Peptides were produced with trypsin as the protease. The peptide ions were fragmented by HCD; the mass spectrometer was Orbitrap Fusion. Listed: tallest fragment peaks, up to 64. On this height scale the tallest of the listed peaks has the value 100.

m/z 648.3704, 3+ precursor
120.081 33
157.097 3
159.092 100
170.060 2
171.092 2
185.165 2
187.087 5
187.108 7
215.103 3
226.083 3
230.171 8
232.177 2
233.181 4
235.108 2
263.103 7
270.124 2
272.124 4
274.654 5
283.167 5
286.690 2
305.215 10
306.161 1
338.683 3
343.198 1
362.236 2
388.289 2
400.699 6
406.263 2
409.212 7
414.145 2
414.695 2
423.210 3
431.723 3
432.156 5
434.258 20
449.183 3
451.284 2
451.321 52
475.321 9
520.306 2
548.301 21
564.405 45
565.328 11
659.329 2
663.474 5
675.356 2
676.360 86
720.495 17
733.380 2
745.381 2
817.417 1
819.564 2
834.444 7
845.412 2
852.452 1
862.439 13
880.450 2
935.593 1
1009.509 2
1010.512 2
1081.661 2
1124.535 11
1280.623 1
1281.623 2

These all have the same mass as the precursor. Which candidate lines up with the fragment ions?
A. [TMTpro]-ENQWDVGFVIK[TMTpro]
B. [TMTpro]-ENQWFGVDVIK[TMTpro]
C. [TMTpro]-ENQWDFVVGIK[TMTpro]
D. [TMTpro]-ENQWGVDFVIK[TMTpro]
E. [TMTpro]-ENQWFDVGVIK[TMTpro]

Answer: E

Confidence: 99%
Interpreted peaks: 159.092 immonium W, 676.360 b3, 451.321 y1, 564.405 y2, 120.081 immonium F, 548.301 b2, 434.258 b1, 720.495 y4, 862.439 b4, 1124.535 b6, 305.215 whole tag, 263.103 int. FD, 187.108 int. DV-CO, 834.444 a4, 663.474 y3, 272.124 int. DVG, 215.103 int. DV, 449.183 int. WFD, 157.097 int. VG, 520.306 a2, 406.263 a1, 235.108 int. FD-CO, 845.412 b4-NH3, 659.329 b3-NH3, 1010.512 b5 isotope, 819.564 y5, 1009.509 b5, 1281.623 b8 isotope, 1081.661 y7, 1280.623 b8